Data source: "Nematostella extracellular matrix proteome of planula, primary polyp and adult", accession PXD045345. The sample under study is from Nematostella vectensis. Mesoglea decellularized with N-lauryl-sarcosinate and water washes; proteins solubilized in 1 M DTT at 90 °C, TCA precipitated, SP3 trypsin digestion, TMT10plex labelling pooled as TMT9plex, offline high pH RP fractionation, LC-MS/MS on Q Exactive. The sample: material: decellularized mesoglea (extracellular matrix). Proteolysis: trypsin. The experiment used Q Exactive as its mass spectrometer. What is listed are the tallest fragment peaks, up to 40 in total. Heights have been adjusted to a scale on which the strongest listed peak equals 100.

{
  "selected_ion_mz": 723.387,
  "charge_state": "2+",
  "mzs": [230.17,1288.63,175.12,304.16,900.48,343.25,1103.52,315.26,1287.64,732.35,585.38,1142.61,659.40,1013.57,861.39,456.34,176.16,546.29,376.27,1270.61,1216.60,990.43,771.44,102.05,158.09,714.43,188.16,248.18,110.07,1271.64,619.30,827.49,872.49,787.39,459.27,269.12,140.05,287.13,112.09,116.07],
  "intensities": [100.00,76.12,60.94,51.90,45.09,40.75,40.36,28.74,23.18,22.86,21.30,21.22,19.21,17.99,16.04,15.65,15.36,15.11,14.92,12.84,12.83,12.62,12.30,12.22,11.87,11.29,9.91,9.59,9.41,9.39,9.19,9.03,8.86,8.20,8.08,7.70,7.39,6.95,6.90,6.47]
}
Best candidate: (tmt)-ILEEGELEER, probability 0.99
Theoretical neutral mass: 1444.7612 Da; Intensity explained: 68%; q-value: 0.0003; Protein: DUF4706 domain-containing protein (NEMVEDRAFT_v1g197840, A7RJ21); Residues: 179-188; Organism: Nematostella vectensis; Observed mass: 1444.759 Da
Matched peaks:
102.05 → imm E
112.09 → imm R-NH3
158.09 → y1-NH3+
175.12 → y1+
230.17 → intact tag
287.13 → y2-NH3+
304.16 → y2+
315.26 → a1+
343.25 → b1+
456.34 → b2+
546.29 → y4+
585.38 → b3+
732.35 → y6+
771.44 → b5+
861.39 → y7+
872.49 → a6+
900.48 → b6+
990.43 → y8+
1013.57 → b7+
1103.52 → y9+
1142.61 → b8+
1271.64 → b9+